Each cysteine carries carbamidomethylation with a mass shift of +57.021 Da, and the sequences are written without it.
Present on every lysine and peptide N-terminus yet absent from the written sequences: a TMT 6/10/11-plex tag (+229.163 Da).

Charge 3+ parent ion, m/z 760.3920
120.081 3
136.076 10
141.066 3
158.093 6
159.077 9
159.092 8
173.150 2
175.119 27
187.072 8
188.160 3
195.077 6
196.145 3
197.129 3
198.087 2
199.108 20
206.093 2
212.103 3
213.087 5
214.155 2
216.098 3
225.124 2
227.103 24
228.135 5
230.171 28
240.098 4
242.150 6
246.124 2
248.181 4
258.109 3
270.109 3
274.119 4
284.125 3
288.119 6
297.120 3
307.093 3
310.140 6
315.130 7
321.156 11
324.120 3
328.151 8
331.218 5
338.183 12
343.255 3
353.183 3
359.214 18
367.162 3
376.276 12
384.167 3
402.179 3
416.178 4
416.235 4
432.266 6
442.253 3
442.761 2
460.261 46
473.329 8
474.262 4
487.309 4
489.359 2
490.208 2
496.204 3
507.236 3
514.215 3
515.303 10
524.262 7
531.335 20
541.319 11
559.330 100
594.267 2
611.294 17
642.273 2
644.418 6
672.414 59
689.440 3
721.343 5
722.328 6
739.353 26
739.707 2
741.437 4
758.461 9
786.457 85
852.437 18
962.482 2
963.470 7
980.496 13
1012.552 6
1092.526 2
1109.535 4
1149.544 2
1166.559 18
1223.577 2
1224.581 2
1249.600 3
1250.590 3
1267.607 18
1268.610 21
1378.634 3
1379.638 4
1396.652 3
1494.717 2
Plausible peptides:
* ETVINPETGEQIQSWYR, probability 99%
Elemental formula: C98[13C]4H156N25[15N]O33; Calculated mass: 2278.1433 Da; Mass error: +4.8 ppm; Protein match: Dipeptidyl peptidase 3 (Dpp3, Q99KK7); Protein positions: 474-490; Neutral mass: 2278.154 Da; Order not shown by the fragments: none
Peak labels: b3 = 559.330, b5 = 786.457, b4 = 672.414, b2 = 460.261, cleaved tag = 230.171, y1 = 175.119, y5 = 739.353, int(PE) = 227.103, y10 M+1 = 1268.610, a3 = 531.335, int(PE-28) = 199.108, b1 = 359.214, y10 = 1267.607, y6 = 852.437, y9 = 1166.559, y4 = 611.294, y7 = 980.496, y2 = 338.183, y2-17 = 321.156, b3-18 = 541.319, Imm-Y = 136.076, a5 = 758.461, int(TG) = 159.077, int(GE) = 187.072, Imm-W = 159.092, int(PET) = 328.151, y3 = 524.262, y7-17 = 963.470, int(GEQ) = 315.130, y1-17 = 158.093, y5-17 = 722.328, a4 = 644.418, int(ETG) = 288.119, b7 = 1012.552, int(PET-18) = 310.140, a2 = 432.266, int(QI) = 242.150, a1 = 331.218, int(IN) = 228.135, y5-18 = 721.343, int(EQ-18) = 240.098, int(TGEQ) = 416.178, int(SW) = 274.119, y8 = 1109.535, y11-18 M+1 = 1379.638, int(NP) = 212.103, y11-18 = 1378.634, int(TG-18) = 141.066, int(PETGE) = 514.215, b2-18 = 442.253, int(EQ) = 258.109, int(ETG-18) = 270.109, int(QSW) = 402.179, y11 = 1396.652, y10-17 = 1250.590, y3-17 = 507.236, int(QSW-18) = 384.167, int(QS) = 216.098, y10-18 = 1249.600, int(GEQ-18) = 297.120, y4-17 = 594.267, int(QS-18) = 198.087, y9-17 = 1149.544, y7-18 = 962.482, int(SW-28) = 246.124, int(QI-28) = 214.155, int(PETGEQ) = 642.273

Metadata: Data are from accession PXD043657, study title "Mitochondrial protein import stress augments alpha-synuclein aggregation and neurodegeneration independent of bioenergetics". The sample was taken from Mus musculus. Conditions of this sample: material: spinal cord, Triton X-100 insoluble fraction; extract: 0.5% Triton X-100 insoluble fraction. The proteins had been digested by trypsin. Data acquired on Orbitrap Fusion Lumos.